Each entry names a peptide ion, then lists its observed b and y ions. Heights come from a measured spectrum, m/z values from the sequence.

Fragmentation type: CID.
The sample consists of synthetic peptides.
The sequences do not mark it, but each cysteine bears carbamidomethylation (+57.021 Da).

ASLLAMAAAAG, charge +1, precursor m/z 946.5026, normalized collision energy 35
871.471, 999 [b10]
800.433, 460 [b9]
729.396, 140 [b8]
658.359, 40 [b7]
675.349, 20 [y8]
587.322, 10 [b6]

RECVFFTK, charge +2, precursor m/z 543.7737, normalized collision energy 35
839.387, 999 [b6]
692.318, 689 [b5]
940.435, 599 [b7]
248.160, 270 [y2]
395.229, 210 [y3]
470.721, 170 [b7²⁺]
446.182, 60 [b3]
801.396, 50 [y6]
286.151, 30 [b2]
641.366, 30 [y5]
930.439, 30 [y7]
346.663, 20 [b5²⁺]
420.197, 20 [b6²⁺]

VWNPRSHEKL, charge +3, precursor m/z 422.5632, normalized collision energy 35
490.767, 999 [y8²⁺]
583.807, 470 [y9²⁺]
286.155, 170 [b2]
433.746, 150 [y7²⁺]
385.219, 90 [y6²⁺]
400.198, 60 [b3]
567.794, 40 [b9²⁺]
389.239, 30 [y3]
132.102, 20 [y1]
260.197, 20 [y2]
503.746, 10 [b8²⁺]

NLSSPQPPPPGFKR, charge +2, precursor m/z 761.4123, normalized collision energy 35
895.515, 999 [y8]
1120.626, 260 [y10]
448.261, 190 [y8²⁺]
798.462, 170 [y7]
560.817, 160 [y10²⁺]
604.357, 150 [y5]
647.849, 90 [y12²⁺]
701.409, 90 [y6]
399.735, 60 [y7²⁺]
1294.690, 60 [y12]
627.310, 50 [b6]
704.391, 40 [y13²⁺]
1207.658, 40 [y11]
1023.573, 30 [y9]
228.134, 20 [b2]
303.214, 20 [y2]
402.198, 20 [b4]
450.282, 20 [y3]
499.251, 20 [b5]
674.356, 20 [b13²⁺]
724.362, 20 [b7]
821.415, 20 [b8]
1347.706, 20 [b13]
315.166, 10 [b3]
507.304, 10 [y4]

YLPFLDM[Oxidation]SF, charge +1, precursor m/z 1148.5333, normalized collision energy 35
872.386, 999 [y7]
983.454, 120 [b8]
896.422, 90 [b7]
634.360, 40 [b5]
628.265, 30 [y5]
749.387, 20 [b6]
521.276, 10 [b4]